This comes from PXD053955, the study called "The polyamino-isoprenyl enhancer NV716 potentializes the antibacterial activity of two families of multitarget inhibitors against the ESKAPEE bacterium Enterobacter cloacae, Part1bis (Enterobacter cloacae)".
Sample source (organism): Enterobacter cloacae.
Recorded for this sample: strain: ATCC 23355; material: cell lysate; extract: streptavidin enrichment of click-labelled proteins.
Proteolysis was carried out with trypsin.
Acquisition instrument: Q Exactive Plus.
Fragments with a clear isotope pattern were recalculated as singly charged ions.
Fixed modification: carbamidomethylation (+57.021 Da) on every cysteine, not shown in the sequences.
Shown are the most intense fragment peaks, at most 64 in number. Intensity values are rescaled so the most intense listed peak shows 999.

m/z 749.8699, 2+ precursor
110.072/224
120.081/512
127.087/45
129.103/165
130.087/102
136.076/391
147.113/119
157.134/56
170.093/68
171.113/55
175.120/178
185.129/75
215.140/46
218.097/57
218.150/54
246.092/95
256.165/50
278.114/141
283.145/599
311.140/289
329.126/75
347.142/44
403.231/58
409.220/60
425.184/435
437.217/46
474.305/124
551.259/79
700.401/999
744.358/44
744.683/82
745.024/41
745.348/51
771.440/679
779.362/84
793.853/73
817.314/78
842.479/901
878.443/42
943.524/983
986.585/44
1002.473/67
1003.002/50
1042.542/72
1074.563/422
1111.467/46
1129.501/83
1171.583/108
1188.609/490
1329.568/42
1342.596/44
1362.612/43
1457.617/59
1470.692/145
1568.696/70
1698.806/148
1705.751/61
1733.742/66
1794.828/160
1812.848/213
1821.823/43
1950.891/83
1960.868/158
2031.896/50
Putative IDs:
  FYNMTAAPESLVR | 99%
Elemental formula: C67H103N17O20S
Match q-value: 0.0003
Species: Enterobacter cloacae
Neutral mass: 1497.725 Da
Residues whose order the peaks leave open: F1-Y2, P8-E9, S10-V12
Peaks accounted for: 700.401 y6 | 943.524 y9 | 842.479 y8 | 771.440 y7 | 283.145 a2 | 120.081 F immonium | 1188.609 y11 | 425.184 b3 | 1074.563 y10 | 136.076 Y immonium | 311.140 b2 | 175.120 y1 | 278.114 int. YN | 474.305 y4 | 1171.583 y11-NH3 | 246.092 int. NM | 329.126 int. NMT-H2O | 218.097 int. NM-CO | 347.142 int. NMT